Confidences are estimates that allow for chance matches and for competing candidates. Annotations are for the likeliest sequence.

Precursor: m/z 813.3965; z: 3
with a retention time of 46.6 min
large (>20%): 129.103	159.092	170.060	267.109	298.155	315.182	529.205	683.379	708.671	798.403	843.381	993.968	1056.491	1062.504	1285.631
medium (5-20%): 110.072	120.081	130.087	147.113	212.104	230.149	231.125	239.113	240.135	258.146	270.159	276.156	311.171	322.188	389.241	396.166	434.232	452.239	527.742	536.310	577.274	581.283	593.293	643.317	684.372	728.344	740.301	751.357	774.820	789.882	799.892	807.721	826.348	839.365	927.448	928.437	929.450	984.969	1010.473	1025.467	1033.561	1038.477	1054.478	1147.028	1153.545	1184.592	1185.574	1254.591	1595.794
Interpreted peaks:
147.11: y1 +K
276.16: y2 +E
389.24: y3 +L
536.31: y4 +F
683.38: y5 +F
798.40: y6 +D
927.45: y7 +E
1056.49: y8 +E
1184.59: y9 +K
1285.63: y10 +T
643.32: y10²⁺
1595.79: y13 +PNV
929.45: y15²⁺ +FD
993.97: y16²⁺ +E
1062.50: y17²⁺ +H
708.67: y17³⁺
315.18: b2 +WK
452.24: b3 +H
581.28: b4 +E
728.34: b5 +F
843.38: b6 +D
1054.48: b8 +PN
527.74: b8²⁺
1153.55: b9 +V
577.27: b9²⁺
1254.59: b10 +T
1025.47: b16²⁺
129.10: y1-H2O
130.09: y1-NH3
258.15: y2-H2O
1038.48: y8-H2O
789.88: y13-NH3²⁺
984.97: y16-H2O²⁺
298.16: b2-NH3
434.23: b3-H2O
826.35: b6-NH3
807.72: p-NH3³⁺
212.10: int PN
230.15: int TK
239.11: int HE-CO
267.11: int HE
311.17: int PNV
529.21: int HEFD
110.07: imm. H
120.08: imm. F
159.09: imm. W
Peptide matches: {"WKHEFDPNVTKEEDFFLEK": "confident, 99%"}
Molecular formula: C114H160N26O34 | Monoisotopic mass: 2437.1590 Da | Precursor error: +3.5 ppm | Bond coverage: 16 of 18 | Source protein: Serpin A12 (SERPINA12, Q8IW75) | Organism: Homo sapiens

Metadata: Source species: Homo sapiens. Proteolytic enzyme: trypsin. Fragmentation technique: HCD.